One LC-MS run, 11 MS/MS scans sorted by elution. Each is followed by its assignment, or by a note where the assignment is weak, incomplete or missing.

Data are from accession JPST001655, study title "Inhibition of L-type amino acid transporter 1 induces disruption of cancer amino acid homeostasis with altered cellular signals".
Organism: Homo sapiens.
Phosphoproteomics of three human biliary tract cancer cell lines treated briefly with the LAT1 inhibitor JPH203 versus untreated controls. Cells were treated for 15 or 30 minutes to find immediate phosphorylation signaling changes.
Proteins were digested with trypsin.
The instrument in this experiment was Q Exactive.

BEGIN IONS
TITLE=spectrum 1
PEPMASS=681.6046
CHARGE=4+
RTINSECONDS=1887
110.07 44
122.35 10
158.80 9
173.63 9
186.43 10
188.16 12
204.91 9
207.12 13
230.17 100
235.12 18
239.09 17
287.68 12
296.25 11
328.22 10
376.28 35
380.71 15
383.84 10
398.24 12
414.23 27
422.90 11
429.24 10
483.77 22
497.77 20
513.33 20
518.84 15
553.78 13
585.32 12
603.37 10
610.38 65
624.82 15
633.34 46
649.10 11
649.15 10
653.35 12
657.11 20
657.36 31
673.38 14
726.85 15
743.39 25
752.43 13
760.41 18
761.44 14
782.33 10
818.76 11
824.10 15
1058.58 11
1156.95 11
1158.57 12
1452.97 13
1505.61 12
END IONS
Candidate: [+229.1629]-RSEASPHENTNHK[+229.1629]S[+79.9663]PHK[+229.1629] (99%)
Chemical formula: C104[13C]12H187N33[15N]3O37P; Bonds covered: 8 of 16; Protein match: Palmdelphin (PALMD, Q9NP74); Location: 485-501; Protein's organism: Homo sapiens; Order not shown by the fragments: R1-A4, E8-N11, H12-S14
Annotated peaks: 230.17 cleaved tag, 610.38 y3, 110.07 Imm-H, 376.28 y1, 657.36 prec-H3PO4^4 M+1, 743.39 b5-NH3, 513.33 y2, 657.11 prec-H3PO4^4, 497.77 b7^2, 760.41 b5, 518.84 y5-H3PO4^2, 726.85 b11^2, 380.71 b5^2, 673.38 b4, 553.78 b8-NH3^2, 585.32 b3-NH3, 429.24 b6^2

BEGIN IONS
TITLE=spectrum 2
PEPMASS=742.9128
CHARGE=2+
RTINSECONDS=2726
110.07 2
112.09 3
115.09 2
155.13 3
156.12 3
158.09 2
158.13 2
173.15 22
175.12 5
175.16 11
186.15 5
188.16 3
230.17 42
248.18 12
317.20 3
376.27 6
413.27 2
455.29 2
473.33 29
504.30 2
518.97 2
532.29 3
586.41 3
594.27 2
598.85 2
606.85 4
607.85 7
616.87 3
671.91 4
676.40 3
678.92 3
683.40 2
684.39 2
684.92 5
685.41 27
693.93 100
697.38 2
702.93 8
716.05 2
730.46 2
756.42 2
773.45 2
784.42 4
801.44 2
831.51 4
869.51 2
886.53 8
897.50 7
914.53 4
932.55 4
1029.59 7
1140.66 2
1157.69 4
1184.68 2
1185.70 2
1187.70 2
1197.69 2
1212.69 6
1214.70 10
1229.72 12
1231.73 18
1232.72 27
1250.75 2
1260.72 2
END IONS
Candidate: [+229.1629]-S[+79.9663]RTTGSLPK[+229.1629] (65%); else [+229.1629]-SRT[+79.9663]TGSLPK[+229.1629] (30%)
Too few site-determining ions to place the modification firmly.
Protein match: Deoxynucleotidyltransferase terminal-interacting protein 2 (DNTTIP2, Q5QJE6); Location: 69-77; Protein's organism: Homo sapiens
Annotated peaks under the best match: 693.93 prec-H3PO4^2, 230.17 cleaved tag, 473.33 y2, 376.27 y1, 831.51 y6, 932.55 y7, 914.53 b7-H3PO4, 112.09 Imm-R-NH3, 586.41 y3, 730.46 y5, 801.44 b6-H3PO4, 455.29 b2-H3PO4

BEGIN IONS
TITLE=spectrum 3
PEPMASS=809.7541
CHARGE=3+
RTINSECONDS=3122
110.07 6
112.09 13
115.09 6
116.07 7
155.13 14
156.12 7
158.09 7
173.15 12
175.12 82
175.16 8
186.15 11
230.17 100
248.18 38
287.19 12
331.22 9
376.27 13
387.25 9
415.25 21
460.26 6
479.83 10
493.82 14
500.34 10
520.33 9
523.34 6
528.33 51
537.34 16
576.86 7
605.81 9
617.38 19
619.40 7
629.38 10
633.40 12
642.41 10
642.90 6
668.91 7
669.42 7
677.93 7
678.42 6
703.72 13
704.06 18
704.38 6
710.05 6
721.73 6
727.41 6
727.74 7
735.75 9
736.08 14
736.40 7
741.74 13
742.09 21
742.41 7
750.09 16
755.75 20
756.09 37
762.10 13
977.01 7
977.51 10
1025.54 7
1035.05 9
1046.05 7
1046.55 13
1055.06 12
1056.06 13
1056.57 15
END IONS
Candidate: [+229.1629]-GQLTK[+229.1629]S[+79.9663]PLAQM[+15.9949]EEERR (98%)
Chemical formula: C93[13C]8H174N27[15N]2O35PS; Bonds covered: 8 of 15; Protein match: Septin-7 (SEPTIN7, Q16181); Location: 329-344; Protein's organism: Homo sapiens; Order not shown by the fragments: S6-E13
Annotated peaks: 230.17 cleaved tag, 175.12 y1, 528.33 b3, 415.25 b2, 493.82 b5^2, 112.09 Imm-R-NH3, 287.19 b1, 633.40 b8-H3PO4^2, 500.34 a3, 629.38 b4, 331.22 y2, 387.25 a2, 576.86 b7-H3PO4^2, 158.09 y1-NH3, 460.26 y3

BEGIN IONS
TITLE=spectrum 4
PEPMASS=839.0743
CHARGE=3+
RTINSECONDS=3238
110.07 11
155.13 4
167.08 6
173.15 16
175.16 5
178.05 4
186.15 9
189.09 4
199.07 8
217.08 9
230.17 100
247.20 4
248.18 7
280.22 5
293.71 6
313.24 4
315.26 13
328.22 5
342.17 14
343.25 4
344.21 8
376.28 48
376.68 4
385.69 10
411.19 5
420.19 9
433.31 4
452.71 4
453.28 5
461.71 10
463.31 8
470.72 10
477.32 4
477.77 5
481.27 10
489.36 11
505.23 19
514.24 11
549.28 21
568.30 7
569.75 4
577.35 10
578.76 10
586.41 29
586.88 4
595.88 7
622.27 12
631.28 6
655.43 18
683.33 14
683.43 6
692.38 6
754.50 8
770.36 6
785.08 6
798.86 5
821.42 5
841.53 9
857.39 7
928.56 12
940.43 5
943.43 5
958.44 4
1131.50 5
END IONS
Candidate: [+229.1629]-NHSDSSTSESEVSSVS[+79.9663]PLK[+229.1629] (99%)
Chemical formula: C95[13C]8H170N25[15N]2O43P; Bonds covered: 11 of 18; Protein match: Serine/threonine-protein phosphatase 4 regulatory subunit 2 (PPP4R2, Q9NY27); Location: 211-229; Protein's organism: Homo sapiens; Order not shown by the fragments: S8-S10, E11-S16
Annotated peaks: 230.17 cleaved tag, 376.28 y1, 586.41 y3, 655.43 y4-H3PO4, 342.17 b4^2, 683.33 b4, 928.56 y7-H3PO4, 622.27 b10-H2O^2, 110.07 Imm-H, 514.24 b8-H2O^2, 489.36 y2, 470.72 b7-H2O^2, 481.27 b2, 385.69 b5^2, 578.76 b9-H2O^2, 217.08 internal SE, 420.19 b6-H2O^2, 841.53 y6-H3PO4, 344.21 b1, 199.07 internal SE-H2O, 754.50 y5-H3PO4, 568.30 b3, 857.39 b6, 631.28 b10^2, 293.71 y3^2, 770.36 b5, 328.22 y4-H3PO4^2, 453.28 a2, 940.43 b7-H2O, 958.44 b7, 189.09 internal ST, 376.68 b5-H2O^2

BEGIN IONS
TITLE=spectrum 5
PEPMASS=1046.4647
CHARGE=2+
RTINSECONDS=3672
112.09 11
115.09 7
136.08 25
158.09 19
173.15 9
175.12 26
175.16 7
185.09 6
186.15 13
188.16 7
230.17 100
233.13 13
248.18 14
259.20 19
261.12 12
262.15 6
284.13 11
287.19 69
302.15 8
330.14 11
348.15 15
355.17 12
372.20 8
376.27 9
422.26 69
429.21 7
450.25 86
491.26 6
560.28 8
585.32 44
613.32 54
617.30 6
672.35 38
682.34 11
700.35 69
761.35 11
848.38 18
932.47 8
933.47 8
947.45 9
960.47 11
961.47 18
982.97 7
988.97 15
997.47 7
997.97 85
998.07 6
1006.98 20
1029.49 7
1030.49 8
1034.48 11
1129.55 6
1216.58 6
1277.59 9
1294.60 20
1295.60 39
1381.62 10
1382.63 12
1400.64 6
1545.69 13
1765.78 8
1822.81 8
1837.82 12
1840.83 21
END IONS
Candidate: [+229.1629]-GYYSPYSVSGSGS[+79.9663]TAGSR (85%); else [+229.1629]-GYYSPYSVSGS[+79.9663]GSTAGSR (10%)
Too few site-determining ions to place the modification firmly.
Chemical formula: C84[13C]4H132N22[15N]O34P; Bonds covered: 8 of 17; Protein match: Plectin (PLEC, Q15149); Location: 4610-4627; Protein's organism: Homo sapiens; Order not shown by the fragments: P5-Y6, S7-S13, T14-G16
Annotated peaks under the best match: 230.17 cleaved tag, 450.25 b2, 287.19 b1, 700.35 b4, 422.26 a2, 613.32 b3, 585.32 a3, 672.35 a4, 175.12 y1, 136.08 Imm-Y, 1294.60 y14-H3PO4, 259.20 a1, 158.09 y1-NH3, 848.38 y10-H3PO4, 348.15 internal YSP, 233.13 internal PY-CO, 261.12 internal PY, 1382.63 y15-H3PO4 M+1, 1034.48 y12-H3PO4, 330.14 internal YSP-H2O, 112.09 Imm-R-NH3, 960.47 b6, 682.34 b4-H2O, 761.35 y9-H3PO4, 1381.62 y15-H3PO4, 947.45 y11-H3PO4, 302.15 y3-NH3, 933.47 a6 M+1, 560.28 y6-H3PO4, 372.20 y4-H2O, 932.47 a6, 1030.49 b7-H2O M+1, 997.47 prec-H3PO4^2, 1029.49 b7-H2O, 617.30 y7-H3PO4, 262.15 y2, 185.09 internal SP, 491.26 y5

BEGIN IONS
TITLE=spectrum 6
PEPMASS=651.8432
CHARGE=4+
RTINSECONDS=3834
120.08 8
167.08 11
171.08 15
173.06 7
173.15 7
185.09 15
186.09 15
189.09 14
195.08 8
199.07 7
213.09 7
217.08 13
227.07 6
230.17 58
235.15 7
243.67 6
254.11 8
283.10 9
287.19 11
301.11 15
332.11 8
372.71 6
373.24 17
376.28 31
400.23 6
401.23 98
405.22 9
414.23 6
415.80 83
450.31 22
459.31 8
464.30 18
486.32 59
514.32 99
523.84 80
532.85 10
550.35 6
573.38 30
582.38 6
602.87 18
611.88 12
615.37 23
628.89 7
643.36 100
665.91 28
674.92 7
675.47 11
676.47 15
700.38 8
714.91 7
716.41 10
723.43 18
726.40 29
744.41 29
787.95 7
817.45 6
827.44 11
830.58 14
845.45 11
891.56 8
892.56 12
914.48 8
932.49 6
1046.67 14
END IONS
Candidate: [+229.1629]-GNIETTSEDGQVFS[+79.9663]PK[+229.1629]K[+229.1629] (99%)
Chemical formula: C102[13C]12H186N24[15N]3O39P; Bonds covered: 9 of 16; Protein match: Zinc finger CCCH domain-containing protein 13 (ZC3H13, Q5T200); Location: 980-996; Protein's organism: Homo sapiens; Order not shown by the fragments: E8-S14, P15-K16
Annotated peaks: 643.36 b4, 514.32 b3, 401.23 b2, 415.80 y3^2, 523.84 y5-H3PO4^2, 486.32 a3, 230.17 cleaved tag, 376.28 y1, 573.38 y6-H3PO4^2, 744.41 b5, 726.40 b5-H2O, 665.91 y8-H3PO4^2, 615.37 a4, 450.31 y4-H3PO4^2, 723.43 y9-H3PO4^2, 373.24 a2, 171.08 internal TS-H2O, 186.09 internal GQ, 301.11 internal DGQ, 830.58 y3, 189.09 internal TS, 1046.67 y5-H3PO4, 217.08 internal SE, 287.19 b1, 845.45 b6, 827.44 b6-H2O, 716.41 a5, 120.08 Imm-F, 914.48 b7-H2O, 332.11 internal SED, 173.06 internal DG, 199.07 internal SE-H2O, 787.95 y10-H3PO4^2, 932.49 b7

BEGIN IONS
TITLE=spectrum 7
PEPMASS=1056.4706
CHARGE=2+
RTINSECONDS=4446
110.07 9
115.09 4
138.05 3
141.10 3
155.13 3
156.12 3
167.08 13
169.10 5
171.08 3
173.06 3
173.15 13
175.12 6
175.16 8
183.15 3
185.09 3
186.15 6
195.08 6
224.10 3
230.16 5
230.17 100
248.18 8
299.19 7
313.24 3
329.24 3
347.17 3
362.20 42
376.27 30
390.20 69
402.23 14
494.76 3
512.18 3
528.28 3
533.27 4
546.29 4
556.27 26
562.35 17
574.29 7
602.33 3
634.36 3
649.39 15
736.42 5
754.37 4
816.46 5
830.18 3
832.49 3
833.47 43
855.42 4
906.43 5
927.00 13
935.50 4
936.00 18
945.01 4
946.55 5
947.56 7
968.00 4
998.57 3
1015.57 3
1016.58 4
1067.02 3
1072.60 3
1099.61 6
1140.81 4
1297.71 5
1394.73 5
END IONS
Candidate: [+229.1629]-C[+57.0215]PSPT[+79.9663]M[+15.9949]S[+79.9663]LPSSWK[+229.1629] (60%); else [+229.1629]-C[+57.0215]PS[+79.9663]PTM[+15.9949]S[+79.9663]LPSSWK[+229.1629] (35%)
Too few site-determining ions to place the modification firmly.
Protein match: Synaptopodin (SYNPO, Q8N3V7); Location: 752-764; Protein's organism: Homo sapiens
Annotated peaks under the best match: 230.17 cleaved tag, 390.20 b1, 833.47 y5, 362.20 a1, 376.27 y1, 556.27 b3-H2O, 562.35 y2, 649.39 y3, 167.08 internal PS-H2O, 574.29 b3, 736.42 y4, 946.55 y6, 754.37 b5-H3PO4, 1016.58 y7-H3PO4 M+1, 546.29 a3, 1015.57 y7-H3PO4, 185.09 internal PS

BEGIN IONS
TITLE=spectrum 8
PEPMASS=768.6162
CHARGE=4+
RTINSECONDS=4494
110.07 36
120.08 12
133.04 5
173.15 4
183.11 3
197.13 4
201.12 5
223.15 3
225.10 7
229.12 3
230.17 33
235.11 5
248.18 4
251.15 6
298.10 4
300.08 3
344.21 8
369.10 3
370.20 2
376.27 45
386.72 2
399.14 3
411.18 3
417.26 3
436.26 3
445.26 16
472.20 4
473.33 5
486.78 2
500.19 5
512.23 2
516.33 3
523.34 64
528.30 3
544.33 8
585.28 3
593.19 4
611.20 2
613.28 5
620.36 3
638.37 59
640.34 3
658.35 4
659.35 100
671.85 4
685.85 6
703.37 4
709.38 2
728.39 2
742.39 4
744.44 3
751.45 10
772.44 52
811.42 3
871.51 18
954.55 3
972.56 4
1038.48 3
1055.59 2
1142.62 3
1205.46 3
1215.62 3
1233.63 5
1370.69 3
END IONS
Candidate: [+229.1629]-NTVDLVTTC[+57.0215]HIHS[+79.9663]SSDDEIDFK[+229.1629] (35%); else [+229.1629]-NTVDLVTTC[+57.0215]HIHSSS[+79.9663]DDEIDFK[+229.1629] (30%); else [+229.1629]-NTVDLVTTC[+57.0215]HIHSS[+79.9663]SDDEIDFK[+229.1629] (30%)
Too few site-determining ions to place the modification firmly.
Protein match: Serine/threonine-protein phosphatase 6 regulatory subunit 3 (PPP6R3, Q5H9R7); Location: 511-532; Protein's organism: Homo sapiens
Annotated peaks under the best match: 659.35 b4, 523.34 y2, 638.37 y3, 772.44 b5, 376.27 y1, 110.07 Imm-H, 230.17 cleaved tag, 871.51 b6, 445.26 b2, 120.08 Imm-F, 751.45 y4, 544.33 b3, 344.21 b1, 685.85 b10^2, 251.15 internal HI, 500.19 internal TTC[+57.0215]H, 1233.63 b9, 133.04 Imm-C(cam), 201.12 internal TV, 742.39 b11^2, 972.56 b7, 298.10 internal C[+57.0215]H, 1215.62 b9-H2O, 620.36 y3-H2O, 399.14 internal TC[+57.0215]H, 744.44 a5, 516.33 a3, 417.26 a2, 1370.69 b10, 223.15 internal HI-CO, 954.55 b7-H2O, 411.18 internal C[+57.0215]HI, 229.12 internal DL, 183.11 internal TV-H2O, 1055.59 b8-H2O, 512.23 internal TC[+57.0215]HI

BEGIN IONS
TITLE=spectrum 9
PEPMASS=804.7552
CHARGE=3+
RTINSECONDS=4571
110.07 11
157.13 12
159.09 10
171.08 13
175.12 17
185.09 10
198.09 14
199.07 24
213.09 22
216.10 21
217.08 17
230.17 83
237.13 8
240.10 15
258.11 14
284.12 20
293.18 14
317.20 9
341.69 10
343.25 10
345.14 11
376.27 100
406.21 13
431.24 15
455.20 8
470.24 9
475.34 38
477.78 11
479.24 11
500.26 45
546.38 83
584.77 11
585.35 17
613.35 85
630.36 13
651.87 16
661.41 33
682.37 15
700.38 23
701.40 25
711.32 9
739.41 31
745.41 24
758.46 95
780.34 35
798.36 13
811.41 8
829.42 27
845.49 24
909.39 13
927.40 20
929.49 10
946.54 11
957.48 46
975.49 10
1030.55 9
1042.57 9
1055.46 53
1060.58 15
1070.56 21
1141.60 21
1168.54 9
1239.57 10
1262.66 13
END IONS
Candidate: [+229.1629]-SNS[+79.9663]LSEQLAINTSPDAVK[+229.1629] (99%)
Chemical formula: C94[13C]8H173N24[15N]2O38P; Bonds covered: 16 of 17; Protein match: FK506-binding protein 15 (FKBP15, Q5T1M5); Location: 344-361; Protein's organism: Homo sapiens; Order not shown by the fragments: S3-L4
Annotated peaks: 376.27 y1, 758.46 y5, 613.35 b4-H3PO4, 230.17 cleaved tag, 546.38 y3, 1055.46 b7, 957.48 b7-H3PO4, 500.26 b3-H3PO4, 475.34 y2, 780.34 b5-H2O, 661.41 y4, 829.42 b6-H3PO4, 845.49 y6, 199.07 internal SE-H2O, 700.38 b5-H3PO4, 213.09 internal PD, 216.10 internal NT, 1141.60 b9-H3PO4, 1070.56 b8-H3PO4, 284.12 internal PDA, 927.40 b6, 217.08 internal SE, 240.10 internal EQ-H2O, 431.24 b2, 1060.58 y8, 198.09 internal NT-H2O, 258.11 internal EQ, 909.39 b6-H2O, 798.36 b5, 946.54 y7, 345.14 internal SEQ, 1239.57 b9, 185.09 internal SP, 711.32 b4, 1168.54 b8, 1042.57 y8-H2O, 317.20 b1

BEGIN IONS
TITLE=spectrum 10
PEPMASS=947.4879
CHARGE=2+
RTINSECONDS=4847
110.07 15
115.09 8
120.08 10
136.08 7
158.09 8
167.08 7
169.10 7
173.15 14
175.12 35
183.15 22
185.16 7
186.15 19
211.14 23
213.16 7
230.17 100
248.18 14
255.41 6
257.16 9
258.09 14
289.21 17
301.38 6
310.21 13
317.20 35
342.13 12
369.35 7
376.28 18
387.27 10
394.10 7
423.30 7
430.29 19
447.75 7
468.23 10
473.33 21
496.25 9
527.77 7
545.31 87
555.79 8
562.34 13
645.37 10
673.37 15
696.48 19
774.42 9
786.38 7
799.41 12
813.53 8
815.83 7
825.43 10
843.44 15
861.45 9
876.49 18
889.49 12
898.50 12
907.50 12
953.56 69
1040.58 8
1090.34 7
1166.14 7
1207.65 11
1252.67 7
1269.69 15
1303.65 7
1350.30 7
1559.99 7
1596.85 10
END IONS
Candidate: [+229.1629]-SLDQTS[+79.9663]PC[+57.0215]PLVLVR (95%); else [+229.1629]-SLDQT[+79.9663]SPC[+57.0215]PLVLVR (5%)
Too few site-determining ions to place the modification firmly.
Chemical formula: C76[13C]4H138N20[15N]O27PS; Bonds covered: 9 of 13; Protein match: Dynamin-binding protein (DNMBP, Q6XZF7); Location: 684-697; Protein's organism: Homo sapiens; Order not shown by the fragments: P7-C8, P9-V11, L12-V13
Annotated peaks under the best match: 230.17 cleaved tag, 545.31 b3, 953.56 y8, 317.20 b1, 175.12 y1, 696.48 y6, 430.29 b2, 289.21 a1, 843.44 b6-H3PO4, 673.37 b4, 310.21 internal PLV, 898.50 prec-H3PO4^2, 645.37 a4, 387.27 y3, 468.23 internal PC[+57.0215]PL, 774.42 b5, 257.16 y2-NH3, 158.09 y1-NH3, 423.30 internal PLVL

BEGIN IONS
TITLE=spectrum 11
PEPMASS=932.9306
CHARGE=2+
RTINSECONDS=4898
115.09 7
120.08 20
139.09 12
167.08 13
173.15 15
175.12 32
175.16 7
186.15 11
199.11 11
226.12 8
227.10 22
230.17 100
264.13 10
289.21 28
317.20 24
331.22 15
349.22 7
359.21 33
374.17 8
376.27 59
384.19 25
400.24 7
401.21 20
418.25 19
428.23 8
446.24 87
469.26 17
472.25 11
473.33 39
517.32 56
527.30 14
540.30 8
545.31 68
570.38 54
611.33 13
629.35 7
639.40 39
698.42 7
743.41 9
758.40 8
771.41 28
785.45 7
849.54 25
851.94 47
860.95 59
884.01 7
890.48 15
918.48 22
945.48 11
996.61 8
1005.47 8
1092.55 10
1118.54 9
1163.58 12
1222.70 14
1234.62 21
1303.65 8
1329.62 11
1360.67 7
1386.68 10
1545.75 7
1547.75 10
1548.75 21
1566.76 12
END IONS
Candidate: [+229.1629]-SM[+15.9949]S[+79.9663]AAFC[+57.0215]SLLAPER (98%)
Chemical formula: C73[13C]4H127N19[15N]O27PS2; Bonds covered: 10 of 13; Protein match: Ras and Rab interactor 1 (RIN1, Q13671); Location: 349-362; Protein's organism: Homo sapiens; Order not shown by the fragments: M2-S3, P12-E13
Annotated peaks: 230.17 cleaved tag, 175.12 y1, 289.21 a1, 384.19 y3-NH3, 317.20 b1, 1234.62 y11, 120.08 Imm-F, 401.21 y3, 1163.58 y10, 945.48 y8, 472.25 y4, 1092.55 y9, 1303.65 y12-H3PO4, 785.45 y7, 400.24 b2-CH4SO, 698.42 y6